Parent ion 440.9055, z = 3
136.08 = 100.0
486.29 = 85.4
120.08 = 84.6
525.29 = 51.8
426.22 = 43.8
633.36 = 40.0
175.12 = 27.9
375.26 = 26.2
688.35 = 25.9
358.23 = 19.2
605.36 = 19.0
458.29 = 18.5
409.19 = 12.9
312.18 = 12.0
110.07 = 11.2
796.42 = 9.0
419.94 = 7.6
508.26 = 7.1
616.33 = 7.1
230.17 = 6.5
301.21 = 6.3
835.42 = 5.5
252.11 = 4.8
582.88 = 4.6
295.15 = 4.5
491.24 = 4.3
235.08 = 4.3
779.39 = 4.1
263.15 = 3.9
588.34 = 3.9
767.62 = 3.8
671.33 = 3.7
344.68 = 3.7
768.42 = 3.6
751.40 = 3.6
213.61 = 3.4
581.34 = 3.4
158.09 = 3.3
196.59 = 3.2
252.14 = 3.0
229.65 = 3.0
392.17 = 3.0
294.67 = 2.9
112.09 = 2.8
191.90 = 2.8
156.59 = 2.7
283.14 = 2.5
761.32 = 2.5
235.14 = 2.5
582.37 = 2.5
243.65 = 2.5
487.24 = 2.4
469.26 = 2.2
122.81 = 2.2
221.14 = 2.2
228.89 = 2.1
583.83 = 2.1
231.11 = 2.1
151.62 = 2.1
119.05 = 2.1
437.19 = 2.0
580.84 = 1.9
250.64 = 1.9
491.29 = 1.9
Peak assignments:
175.12	y1
312.18	y2
156.59	y2^2
426.22	y3
213.61	y3^2
525.29	y4
263.15	y4^2
688.35	y5
344.68	y5^2
835.42	y6
301.21	b1
358.23	b2
486.29	b3
633.36	b4
796.42	b5
158.09	y1-NH3
295.15	y2-NH3
409.19	y3-NH3
508.26	y4-NH3
671.33	y5-NH3
469.26	b3-NH3
616.33	b4-NH3
779.39	b5-NH3
458.29	a3
605.36	a4
768.42	a5
252.11	internal NH
110.07	imm. H
112.09	imm. R-NH3
120.08	imm. F
136.08	imm. Y
230.17	intact tag
Interpretation: [TMT6plex]-AGQFYVNHR, firm, 99%
Mods: a TMT 6/10/11-plex tag on the N-terminus
Molecular formula: C57[13C]4H90N17[15N]O15
Monoisotopic mass: 1319.6938 Da
Error: +0.7 ppm
Matched intensity: 84%
Bonds covered: 8 of 8
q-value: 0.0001
Protein: Small ribosomal subunit protein uS2 (rpsB, A0A2A5L7A9)
Organism: Lacticaseibacillus rhamnosus
Order not shown by the fragments: none

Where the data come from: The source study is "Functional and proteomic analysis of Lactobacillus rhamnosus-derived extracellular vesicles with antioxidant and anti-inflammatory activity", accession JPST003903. Material from Lacticaseibacillus rhamnosus was analysed. Conditions of this sample: strain: BS-Pro-8 (KCTC 15876BP); material: bacterial vesicles (extracellular vesicles and cell-derived vesicles, pooled); method: TMT 6-plex, nano-LC C18, Orbitrap Exploris 480; tmt channels: extracellular vesicles and cell-derived vesicles. Enzyme used for proteolysis: trypsin. Fragmentation technique: HCD.